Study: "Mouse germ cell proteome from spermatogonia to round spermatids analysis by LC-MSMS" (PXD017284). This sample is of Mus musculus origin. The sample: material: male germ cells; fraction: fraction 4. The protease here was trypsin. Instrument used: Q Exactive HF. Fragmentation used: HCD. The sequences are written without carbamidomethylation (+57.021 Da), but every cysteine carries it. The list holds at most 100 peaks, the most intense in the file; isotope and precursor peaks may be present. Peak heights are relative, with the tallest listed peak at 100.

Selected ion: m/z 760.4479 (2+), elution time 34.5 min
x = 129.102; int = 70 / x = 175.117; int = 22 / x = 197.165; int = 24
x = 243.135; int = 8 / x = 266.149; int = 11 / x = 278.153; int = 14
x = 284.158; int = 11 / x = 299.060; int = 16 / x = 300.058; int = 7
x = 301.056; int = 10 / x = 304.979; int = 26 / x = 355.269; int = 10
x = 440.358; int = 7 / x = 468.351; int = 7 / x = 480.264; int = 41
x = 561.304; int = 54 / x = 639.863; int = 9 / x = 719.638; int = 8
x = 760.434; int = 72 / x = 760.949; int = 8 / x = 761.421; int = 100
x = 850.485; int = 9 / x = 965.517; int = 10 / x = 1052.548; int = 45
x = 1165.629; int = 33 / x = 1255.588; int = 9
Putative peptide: KLILSDELKPAHR
Estimated confidence: 99%
Calculated mass: 1518.8882 Da
Error: -4.6 ppm
Explained intensity: 31%
Cleavages seen: 7 of 12
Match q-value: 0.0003
Protein match: Phosphatidylinositol 4-kinase beta (Pi4kb, Q8BKC8)
Measured neutral mass: 1518.881 Da
Stretches of unproven order: K1-L2, E7-K9, P10-H12
Annotation:
mz,ion
1052.548,y9
480.264,y4
1165.629,y10
175.117,y1
965.517,y8
355.269,b3
639.863,y11^2
850.485,y7
243.135,int. EL
468.351,b4
440.358,a4